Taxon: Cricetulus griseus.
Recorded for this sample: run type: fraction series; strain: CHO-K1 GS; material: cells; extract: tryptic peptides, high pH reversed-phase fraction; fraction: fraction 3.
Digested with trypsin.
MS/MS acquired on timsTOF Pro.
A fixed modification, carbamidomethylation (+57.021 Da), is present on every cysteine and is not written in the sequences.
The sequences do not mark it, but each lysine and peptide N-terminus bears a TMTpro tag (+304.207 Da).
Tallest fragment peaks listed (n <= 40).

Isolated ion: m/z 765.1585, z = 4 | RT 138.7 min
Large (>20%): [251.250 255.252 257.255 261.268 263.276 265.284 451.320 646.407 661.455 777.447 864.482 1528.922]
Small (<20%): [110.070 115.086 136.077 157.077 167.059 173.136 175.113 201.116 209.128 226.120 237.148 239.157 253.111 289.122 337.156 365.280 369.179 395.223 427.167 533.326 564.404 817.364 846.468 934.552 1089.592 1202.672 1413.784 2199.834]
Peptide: LDIMSPQLSCGSSLTTQSGEPLK, probable
Modified residues: only the fixed ones; Calculated mass: 3056.6019 Da; Error: +1.0 ppm; Explained intensity: 27%; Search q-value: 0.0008
Marked peaks: 451.32 (y1) | 533.33 (b2) | 564.40 (y2) | 646.41 (b3) | 661.46 (y3) | 777.45 (b4) | 846.47 (b5-H2O) | 864.48 (b5) | 934.55 (y6) | 1089.59 (b7) | 1202.67 (b8)